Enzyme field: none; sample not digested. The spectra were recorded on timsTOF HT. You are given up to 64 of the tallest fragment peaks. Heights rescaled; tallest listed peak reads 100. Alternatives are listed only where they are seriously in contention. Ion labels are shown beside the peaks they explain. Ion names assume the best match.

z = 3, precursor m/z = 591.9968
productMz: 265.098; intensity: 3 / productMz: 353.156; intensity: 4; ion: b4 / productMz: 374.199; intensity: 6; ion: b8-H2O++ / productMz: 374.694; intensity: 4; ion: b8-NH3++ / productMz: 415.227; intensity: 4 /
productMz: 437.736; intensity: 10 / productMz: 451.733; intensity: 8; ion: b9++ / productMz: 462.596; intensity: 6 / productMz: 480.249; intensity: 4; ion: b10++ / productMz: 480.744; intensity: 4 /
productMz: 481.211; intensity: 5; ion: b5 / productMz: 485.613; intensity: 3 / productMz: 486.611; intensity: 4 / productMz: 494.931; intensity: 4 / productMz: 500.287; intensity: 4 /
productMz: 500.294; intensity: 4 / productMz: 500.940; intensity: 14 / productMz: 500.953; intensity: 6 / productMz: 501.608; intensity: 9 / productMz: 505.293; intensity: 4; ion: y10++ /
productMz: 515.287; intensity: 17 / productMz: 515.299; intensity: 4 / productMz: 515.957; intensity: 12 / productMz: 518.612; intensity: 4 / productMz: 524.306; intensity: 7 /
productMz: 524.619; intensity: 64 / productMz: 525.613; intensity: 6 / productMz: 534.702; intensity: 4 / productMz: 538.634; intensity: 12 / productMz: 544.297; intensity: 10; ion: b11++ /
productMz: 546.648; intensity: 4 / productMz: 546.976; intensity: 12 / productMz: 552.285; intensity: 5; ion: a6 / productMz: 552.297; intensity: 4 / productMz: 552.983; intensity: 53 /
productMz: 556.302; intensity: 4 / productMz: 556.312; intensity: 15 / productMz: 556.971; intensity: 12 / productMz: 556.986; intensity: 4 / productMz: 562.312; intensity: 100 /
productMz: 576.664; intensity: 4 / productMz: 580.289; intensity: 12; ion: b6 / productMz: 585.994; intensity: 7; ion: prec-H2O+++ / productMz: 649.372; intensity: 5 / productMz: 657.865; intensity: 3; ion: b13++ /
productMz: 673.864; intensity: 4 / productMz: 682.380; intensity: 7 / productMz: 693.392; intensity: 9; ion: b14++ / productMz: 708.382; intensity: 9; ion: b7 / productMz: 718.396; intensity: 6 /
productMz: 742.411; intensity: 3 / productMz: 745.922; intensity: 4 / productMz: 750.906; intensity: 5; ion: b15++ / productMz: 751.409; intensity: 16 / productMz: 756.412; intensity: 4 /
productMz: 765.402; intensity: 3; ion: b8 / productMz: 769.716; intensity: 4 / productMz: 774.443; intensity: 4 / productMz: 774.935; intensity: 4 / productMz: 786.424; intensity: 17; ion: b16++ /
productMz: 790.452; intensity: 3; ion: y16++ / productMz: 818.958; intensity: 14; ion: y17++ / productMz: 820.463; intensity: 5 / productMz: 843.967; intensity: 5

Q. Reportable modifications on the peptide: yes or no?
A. No, there is none to report.

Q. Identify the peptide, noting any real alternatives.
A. HGSAQVKGHGKKVADALA, probability 99%

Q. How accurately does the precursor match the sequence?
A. Against the calculated m/z of 591.9955, the error is +2.3 ppm.

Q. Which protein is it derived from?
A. Hemoglobin subunit alpha (Hba, P01942), residues 51 to 68 (not unique: other genes encoding it, 6).